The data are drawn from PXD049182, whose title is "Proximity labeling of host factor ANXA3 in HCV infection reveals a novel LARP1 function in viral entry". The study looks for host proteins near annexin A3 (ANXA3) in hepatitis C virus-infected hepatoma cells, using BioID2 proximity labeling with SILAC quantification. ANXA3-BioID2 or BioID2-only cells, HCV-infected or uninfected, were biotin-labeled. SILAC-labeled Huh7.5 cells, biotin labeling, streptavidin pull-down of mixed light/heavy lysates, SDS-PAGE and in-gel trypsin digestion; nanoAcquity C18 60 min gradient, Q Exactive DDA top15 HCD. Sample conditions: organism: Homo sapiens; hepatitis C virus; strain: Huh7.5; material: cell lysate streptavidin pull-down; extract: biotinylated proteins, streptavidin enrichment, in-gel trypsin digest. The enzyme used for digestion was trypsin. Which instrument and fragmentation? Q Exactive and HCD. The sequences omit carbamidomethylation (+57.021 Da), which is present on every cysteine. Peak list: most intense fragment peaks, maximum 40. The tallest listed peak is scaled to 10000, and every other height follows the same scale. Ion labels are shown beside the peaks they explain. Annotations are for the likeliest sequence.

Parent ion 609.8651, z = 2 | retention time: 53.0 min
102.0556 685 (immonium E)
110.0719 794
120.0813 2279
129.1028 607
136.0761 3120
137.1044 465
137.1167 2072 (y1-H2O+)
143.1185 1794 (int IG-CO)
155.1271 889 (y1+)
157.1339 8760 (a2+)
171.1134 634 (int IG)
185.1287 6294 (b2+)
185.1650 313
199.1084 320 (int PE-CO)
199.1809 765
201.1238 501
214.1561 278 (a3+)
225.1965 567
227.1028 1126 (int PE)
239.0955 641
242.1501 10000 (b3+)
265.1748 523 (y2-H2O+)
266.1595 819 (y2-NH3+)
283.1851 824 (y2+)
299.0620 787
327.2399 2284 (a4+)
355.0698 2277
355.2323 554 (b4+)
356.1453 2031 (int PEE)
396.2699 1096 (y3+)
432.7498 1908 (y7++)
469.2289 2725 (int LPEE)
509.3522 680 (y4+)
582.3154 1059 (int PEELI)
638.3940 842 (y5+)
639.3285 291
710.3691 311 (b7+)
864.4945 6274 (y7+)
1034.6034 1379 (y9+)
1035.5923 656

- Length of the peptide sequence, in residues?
  11 residues long.

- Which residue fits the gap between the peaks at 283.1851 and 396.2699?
  The residue matching the gap of 113.0848 is leucine or isoleucine (L/I), residue mass 113.0841.

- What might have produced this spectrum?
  {"AIGLPEELIQK(+8.01)": "99%"}